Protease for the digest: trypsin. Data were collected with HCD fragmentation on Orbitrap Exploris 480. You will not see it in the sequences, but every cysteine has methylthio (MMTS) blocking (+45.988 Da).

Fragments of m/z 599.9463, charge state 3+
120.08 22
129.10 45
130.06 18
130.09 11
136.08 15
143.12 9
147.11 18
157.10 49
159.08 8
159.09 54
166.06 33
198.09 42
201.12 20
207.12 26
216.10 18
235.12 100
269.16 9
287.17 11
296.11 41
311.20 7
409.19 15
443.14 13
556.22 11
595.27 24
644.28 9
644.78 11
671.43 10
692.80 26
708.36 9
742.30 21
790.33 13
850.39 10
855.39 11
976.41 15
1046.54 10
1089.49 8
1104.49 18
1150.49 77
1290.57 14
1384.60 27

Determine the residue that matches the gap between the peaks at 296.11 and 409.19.
Between the peaks lies a gap of 113.08, matching leucine or isoleucine (L/I), for which the residue mass is 113.08.

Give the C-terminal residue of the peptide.
K, that is, lysine.

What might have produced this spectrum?
1. VGSAVPHPDDDIWICK 0.99

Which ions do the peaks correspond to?
internal-PH = 235.12, y9 = 1150.49, imm(W) = 159.09, b2 = 157.10, a2 = 129.10, internal-GSA-H2O = 198.09, y2 = 296.11, y11 = 1384.60, internal-PH-CO = 207.12, y11^2 = 692.80, y4 = 595.27, internal-PDDDIW = 742.30, internal-GSA = 216.10, y1 = 147.11, y3 = 409.19, internal-PDDD = 443.14, y10^2 13C = 644.78, internal-PDDDI = 556.22, y1-NH3 = 130.09, y5 = 708.36, y10^2 = 644.28, internal-SA = 159.08

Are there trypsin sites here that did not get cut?
It has none.